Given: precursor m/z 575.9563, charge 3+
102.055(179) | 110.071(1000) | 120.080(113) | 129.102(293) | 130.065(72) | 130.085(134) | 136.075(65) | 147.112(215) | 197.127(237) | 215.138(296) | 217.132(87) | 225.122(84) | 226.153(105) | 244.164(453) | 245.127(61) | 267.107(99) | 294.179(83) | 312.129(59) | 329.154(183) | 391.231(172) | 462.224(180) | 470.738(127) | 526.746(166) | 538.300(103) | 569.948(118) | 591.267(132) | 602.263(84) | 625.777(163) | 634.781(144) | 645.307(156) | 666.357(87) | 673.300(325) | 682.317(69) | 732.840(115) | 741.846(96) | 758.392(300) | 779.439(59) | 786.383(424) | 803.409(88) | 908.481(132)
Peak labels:
m/z 147.112: y1
m/z 244.164: y2
m/z 803.409: y7
m/z 470.738: y8++
m/z 329.154: b3
m/z 602.263: b5
m/z 673.300: b6
m/z 786.383: b7
m/z 462.224: b8++
m/z 526.746: b9++
m/z 591.267: b10++
m/z 634.781: b11++
m/z 741.846: b13++
m/z 129.102: y1-H2O
m/z 130.085: y1-NH3
m/z 226.153: y2-H2O
m/z 312.129: b3-NH3
m/z 625.777: b11-H2O++
m/z 682.317: b12-H2O++
m/z 732.840: b13-H2O++
m/z 645.307: a6
m/z 758.392: a7
m/z 569.948: precursor-H2O+++
m/z 197.127: IT-H2O internal
m/z 215.138: IT internal
m/z 267.107: HE internal
m/z 102.055: immonium E
m/z 110.071: immonium H
Putative IDs:
* RGDWSAIHEESITPK (confident)
Formula: C75H116N22O25
Monoisotopic mass: 1724.8482 Da
Mass error: -0.7 ppm
From protein: Signal peptidase complex subunit 3 (bma-spcs-3, A0A0K0J036)
Protein positions: 112-126
Protein's organism: Brugia malayi
Neutral mass: 1724.847 Da
Stretches of unproven order: R1-D3, W4-S5, I12-T13

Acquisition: Taxon: Brugia malayi. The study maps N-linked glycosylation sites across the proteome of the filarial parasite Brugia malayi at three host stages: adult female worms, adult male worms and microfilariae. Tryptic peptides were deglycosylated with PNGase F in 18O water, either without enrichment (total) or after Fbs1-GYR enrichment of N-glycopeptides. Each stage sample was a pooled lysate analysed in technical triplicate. The proteins were cleaved with trypsin. The instrument used was Q Exactive.